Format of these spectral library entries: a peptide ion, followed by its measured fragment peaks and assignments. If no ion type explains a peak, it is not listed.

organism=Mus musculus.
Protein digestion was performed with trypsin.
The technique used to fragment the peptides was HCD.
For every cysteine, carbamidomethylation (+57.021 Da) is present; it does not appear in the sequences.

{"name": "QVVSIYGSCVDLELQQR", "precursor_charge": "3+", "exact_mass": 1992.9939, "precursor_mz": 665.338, "mz": [173.129, 175.119, 183.113, 187.108, 200.140, 201.124, 215.139, 228.135, 229.118, 243.135, 303.176, 310.177, 327.202, 375.133, 396.227, 431.236, 500.779, 509.310, 527.319, 544.321, 673.364, 690.384, 786.447, 816.419, 901.475, 1000.544, 1160.572, 1208.564], "int": [8, 29, 15, 8, 16, 27, 8, 20, 12, 9, 16, 8, 10, 9, 11, 29, 27, 25, 15, 60, 68, 11, 44, 8, 100, 37, 9, 8], "ion": ["internal SI-CO", "y(1)", "internal SI-H2O", "internal VS", "a(2)", "internal SI", "internal LE-CO", "b(2)", "internal DL", "internal LE", "y(2)", "b(3)-NH3", "b(3)", "internal CVD", "b(4)-H2O", "y(3)", "y(8) 2+", "b(5)-H2O", "b(5)", "y(4)", "y(5)", "b(6)", "y(6)", "b(8)-H2O", "y(7)", "y(8)", "y(9)", "b(11)"]}
Probability correct: 0.99

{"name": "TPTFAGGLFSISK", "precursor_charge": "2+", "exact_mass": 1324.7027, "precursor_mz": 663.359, "mz": [120.081, 129.102, 130.086, 147.113, 171.112, 199.107, 234.144, 282.145, 288.156, 300.157, 434.261, 612.835, 808.454, 879.493, 1026.555, 1127.608], "int": [100, 63, 24, 51, 91, 88, 51, 30, 39, 20, 24, 25, 69, 74, 54, 39], "ion": ["immonium F", "y(1)-H2O", "y(1)-NH3", "y(1)", "a(2)", "b(2)", "y(2)", "b(3)-H2O", "internal SIS", "b(3)", "y(4)", "y(12) 2+", "y(8)", "y(9)", "y(10)", "y(11)"]}
Probability correct: 0.99

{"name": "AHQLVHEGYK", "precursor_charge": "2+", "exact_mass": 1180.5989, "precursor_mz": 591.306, "mz": [84.081, 110.071, 129.102, 130.086, 136.075, 147.113, 181.109, 209.103, 310.175, 337.160, 367.195, 450.243, 496.236, 555.789, 582.783, 633.304, 732.374, 845.453, 956.485, 973.510], "int": [18, 16, 100, 18, 8, 41, 16, 83, 8, 21, 8, 9, 9, 21, 21, 14, 12, 20, 18, 23], "ion": ["immonium K-NH3", "immonium H", "y(1)-H2O", "y(1)-NH3", "immonium Y", "y(1)", "a(2)", "b(2)", "y(2)", "b(3)", "y(3)", "b(4)", "y(4)", "y(9) 2+", "prec-NH3 2+", "y(5)", "y(6)", "y(7)", "y(8)-NH3", "y(8)"]}
Probability correct: 0.99